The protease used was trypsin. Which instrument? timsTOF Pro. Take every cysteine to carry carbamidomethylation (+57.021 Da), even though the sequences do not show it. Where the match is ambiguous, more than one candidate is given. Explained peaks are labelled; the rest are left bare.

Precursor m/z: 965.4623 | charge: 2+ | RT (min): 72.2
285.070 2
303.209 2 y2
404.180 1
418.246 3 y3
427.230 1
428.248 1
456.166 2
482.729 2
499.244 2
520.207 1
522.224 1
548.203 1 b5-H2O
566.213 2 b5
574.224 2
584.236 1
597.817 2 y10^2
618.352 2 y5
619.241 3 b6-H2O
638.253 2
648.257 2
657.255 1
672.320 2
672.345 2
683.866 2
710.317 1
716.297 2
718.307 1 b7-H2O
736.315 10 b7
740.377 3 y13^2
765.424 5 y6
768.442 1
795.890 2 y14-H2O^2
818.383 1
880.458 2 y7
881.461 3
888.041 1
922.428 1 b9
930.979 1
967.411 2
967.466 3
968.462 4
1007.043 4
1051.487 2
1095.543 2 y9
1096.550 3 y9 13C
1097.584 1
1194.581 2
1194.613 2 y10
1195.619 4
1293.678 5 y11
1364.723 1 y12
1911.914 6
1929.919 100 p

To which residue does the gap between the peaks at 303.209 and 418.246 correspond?
The gap is 115.037, which matches aspartate (D), residue mass 115.027.

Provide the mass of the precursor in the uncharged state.
Take the m/z, subtract 1.00728, multiply what remains by 2, and you get 1928.910 Da.

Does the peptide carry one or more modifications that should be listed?
Nope.

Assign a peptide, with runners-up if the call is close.
GYTEDAVVSQDFISDKR (prob. 0.99)

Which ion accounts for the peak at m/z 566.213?
You are looking at b5 at m/z 566.213, which corresponds to the first 5 residues (GYTED), charge 1+.

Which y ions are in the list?
y2, y3, y5, y6, y7, y9, y10, y11, y12 and y13.

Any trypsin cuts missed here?
Missed cleavages: 1; C-terminal to K16.

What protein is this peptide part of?
Glyceraldehyde-3-phosphate dehydrogenase (BKM63_22140, A0A1J7BLK5), residues 274 to 290; the same sequence is also encoded elsewhere (other genes: 1).